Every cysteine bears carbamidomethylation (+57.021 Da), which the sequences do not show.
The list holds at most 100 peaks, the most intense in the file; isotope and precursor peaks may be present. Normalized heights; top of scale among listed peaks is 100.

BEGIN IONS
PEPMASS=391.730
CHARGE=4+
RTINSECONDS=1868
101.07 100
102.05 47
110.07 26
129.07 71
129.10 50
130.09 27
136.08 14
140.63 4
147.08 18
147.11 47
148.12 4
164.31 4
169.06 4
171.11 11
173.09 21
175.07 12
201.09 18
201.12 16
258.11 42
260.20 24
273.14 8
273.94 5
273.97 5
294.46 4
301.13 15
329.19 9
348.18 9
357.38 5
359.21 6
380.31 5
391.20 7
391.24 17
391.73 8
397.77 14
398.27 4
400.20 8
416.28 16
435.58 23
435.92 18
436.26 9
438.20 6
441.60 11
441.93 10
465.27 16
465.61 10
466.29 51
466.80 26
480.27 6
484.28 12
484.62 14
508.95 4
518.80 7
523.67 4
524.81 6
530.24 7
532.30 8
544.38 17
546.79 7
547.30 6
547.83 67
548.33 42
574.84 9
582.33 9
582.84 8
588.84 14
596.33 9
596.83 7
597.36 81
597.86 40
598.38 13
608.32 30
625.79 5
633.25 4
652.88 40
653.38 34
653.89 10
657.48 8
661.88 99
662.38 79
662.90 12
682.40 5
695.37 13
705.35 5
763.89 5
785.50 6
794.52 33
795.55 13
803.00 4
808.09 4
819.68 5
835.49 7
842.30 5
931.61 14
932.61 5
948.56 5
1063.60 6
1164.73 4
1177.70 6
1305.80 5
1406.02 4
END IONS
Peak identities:
* 147.11 = y1
* 260.20 = y2
* 416.28 = y4
* 544.38 = y5
* 657.48 = y6
* 794.52 = y7
* 397.77 = y7(2+)
* 466.29 = y8(2+)
* 547.83 = y9(2+)
* 597.36 = y10(2+)
* 661.88 = y11(2+)
* 441.60 = y11(3+)
* 465.27 = y12(3+)
* 484.28 = y13(3+)
* 171.11 = b2
* 435.58 = b12(3+)
* 129.10 = y1-H2O
* 130.09 = y1-NH3
* 588.84 = y10-NH3(2+)
* 652.88 = y11-H2O(2+)
* 391.73 = parent(4+)
* 101.07 = GA-CO internal
* 129.07 = GA internal
* 173.09 = AE-CO internal
* 201.09 = AE internal
* 258.11 = GAE internal
* 273.14 = YH-CO internal
* 301.13 = YH internal
* 436.26 = HLKG internal
* 102.05 = imm(E)
* 110.07 = imm(H)
* 136.08 = imm(Y)
* 148.12 = y1 iso1
* 398.27 = y7(2+) iso1
* 435.92 = b12(3+) iso1
* 441.93 = y11(3+) iso1
* 466.80 = y8(2+) iso1
* 484.62 = y13(3+) iso1
* 548.33 = y9(2+) iso1
* 597.86 = y10(2+) iso1
* 653.38 = y11-H2O(2+) iso1
* 662.38 = y11(2+) iso1
Candidate: IGAEVYHHLKGVIK
Chance of being right: 0.99
Modifications: none
Monoisotopic mass: 1562.8933 Da
Bonds covered: 12 of 13
Source protein: Beta-enolase (ENO3, P13929)
Species: Homo sapiens
Neutral mass: 1562.891 Da
Order not shown by the fragments: G11-V12

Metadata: The sample material stems from Homo sapiens. The proteins had been digested by trypsin. Fragmented by HCD.